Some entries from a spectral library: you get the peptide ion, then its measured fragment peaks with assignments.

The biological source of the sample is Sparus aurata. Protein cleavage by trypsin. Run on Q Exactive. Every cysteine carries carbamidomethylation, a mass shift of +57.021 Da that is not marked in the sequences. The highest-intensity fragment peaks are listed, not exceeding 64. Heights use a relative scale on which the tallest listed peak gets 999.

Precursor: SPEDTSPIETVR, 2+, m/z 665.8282
102.055 155 E immonium
102.272 85
110.563 94
124.666 97
125.993 95
128.579 83
141.718 75
152.783 102
157.097 490 a2
159.908 105
162.847 85
169.156 86
169.781 90
175.119 113 y1
180.249 91
183.325 84
185.092 380 b2
199.107 121 int. PE-CO
206.226 94
227.102 180 int. PE
260.519 99
317.390 96
342.129 297 int. PED
347.937 106
354.970 92
375.234 159 y3
397.879 101
429.161 185 b4
442.260 132
494.185 103
622.812 123
693.843 112
714.412 999 y6
769.317 108
786.235 124
801.441 456 y7
850.261 117
894.045 99
902.489 369 y8
946.122 100
1017.514 392 y9
1018.078 109
1146.560 185 y10
1338.570 102
Estimated probability: 0.99

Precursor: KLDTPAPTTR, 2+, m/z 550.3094
84.045 117
84.082 999 K-NH3 immonium
85.066 21
86.097 175 L/I immonium
101.072 51
101.108 96 a1
102.056 43
102.092 20
110.072 122
112.088 17 R-NH3 immonium
115.087 35
120.081 17
129.103 954
130.087 51
136.076 35
141.102 21 int. PA-CO
143.082 26
147.113 62
155.082 30
157.098 19
167.118 18
169.098 20 int. PA
175.119 107 y1
185.093 18
185.129 31
197.165 111
198.124 21
199.108 36 int. TP
203.122 25
214.192 33 a2
224.176 58 b2-H2O
225.160 37 b2-NH3
226.119 26
233.129 20
242.187 77 b2
282.145 20
289.162 18
311.208 24
321.683 23 y6^2
339.203 47 b3-H2O
340.187 51 b3-NH3
357.214 92 b3
398.720 23
412.257 21
430.267 56 a4
440.251 70 b4-H2O
457.241 45 y4-NH3
458.264 36 b4
474.268 92 y4
517.755 19
532.791 20
541.305 90 precursor-H2O^2
545.305 57 y5
642.358 591 y6
652.779 24
687.380 33
699.379 66
743.406 292 y7
796.433 17
814.406 19
840.422 25 y8-H2O
841.414 17 y8-NH3
858.433 294 y8
971.517 110 y9
Estimated probability: 0.99